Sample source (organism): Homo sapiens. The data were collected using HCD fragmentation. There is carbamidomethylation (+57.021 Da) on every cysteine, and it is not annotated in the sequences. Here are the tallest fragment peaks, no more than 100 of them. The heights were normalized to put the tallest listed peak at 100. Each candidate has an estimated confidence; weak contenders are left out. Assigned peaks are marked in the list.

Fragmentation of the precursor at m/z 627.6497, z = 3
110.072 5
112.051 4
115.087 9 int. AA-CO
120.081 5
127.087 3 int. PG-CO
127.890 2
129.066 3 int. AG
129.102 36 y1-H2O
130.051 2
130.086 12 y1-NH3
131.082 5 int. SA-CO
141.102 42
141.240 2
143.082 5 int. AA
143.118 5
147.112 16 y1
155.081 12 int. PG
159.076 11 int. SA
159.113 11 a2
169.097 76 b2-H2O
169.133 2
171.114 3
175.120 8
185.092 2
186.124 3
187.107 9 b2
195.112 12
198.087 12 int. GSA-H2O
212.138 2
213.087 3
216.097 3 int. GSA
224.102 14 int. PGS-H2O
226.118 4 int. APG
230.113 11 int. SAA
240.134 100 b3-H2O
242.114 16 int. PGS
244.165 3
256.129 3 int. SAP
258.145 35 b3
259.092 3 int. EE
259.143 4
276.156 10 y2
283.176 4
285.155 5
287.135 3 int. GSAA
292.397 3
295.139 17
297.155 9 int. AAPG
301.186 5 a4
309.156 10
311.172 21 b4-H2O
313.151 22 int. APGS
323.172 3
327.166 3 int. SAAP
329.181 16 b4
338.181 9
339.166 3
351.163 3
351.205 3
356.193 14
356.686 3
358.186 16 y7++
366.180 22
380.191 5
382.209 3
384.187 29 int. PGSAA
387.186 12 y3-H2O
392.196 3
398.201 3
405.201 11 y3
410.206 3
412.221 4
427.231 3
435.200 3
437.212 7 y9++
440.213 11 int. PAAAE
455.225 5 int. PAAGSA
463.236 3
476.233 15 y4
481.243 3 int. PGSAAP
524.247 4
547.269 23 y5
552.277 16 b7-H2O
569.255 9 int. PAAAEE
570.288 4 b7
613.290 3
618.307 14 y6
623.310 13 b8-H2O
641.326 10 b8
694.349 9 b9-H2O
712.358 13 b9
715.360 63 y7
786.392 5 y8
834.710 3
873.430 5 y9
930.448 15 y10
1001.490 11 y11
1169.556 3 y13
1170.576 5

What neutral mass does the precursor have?
1879.927 Da, calculated as (m/z − 1.00728) × 3.

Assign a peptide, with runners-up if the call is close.
VSAAPGSAAPAAGSAPAAAEEK (99%)

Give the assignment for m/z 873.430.
The m/z 873.430 peak is y9, meaning the last 9 residues (SAPAAAEEK), charge 1+.

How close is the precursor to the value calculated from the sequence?
Theoretical m/z = 627.6498, thus error = -0.2 ppm.

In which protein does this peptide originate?
Large ribosomal subunit protein P2 (RPLP2, P05387), residues 73 to 94.

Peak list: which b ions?
b2, b3, b4, b7, b8 and b9.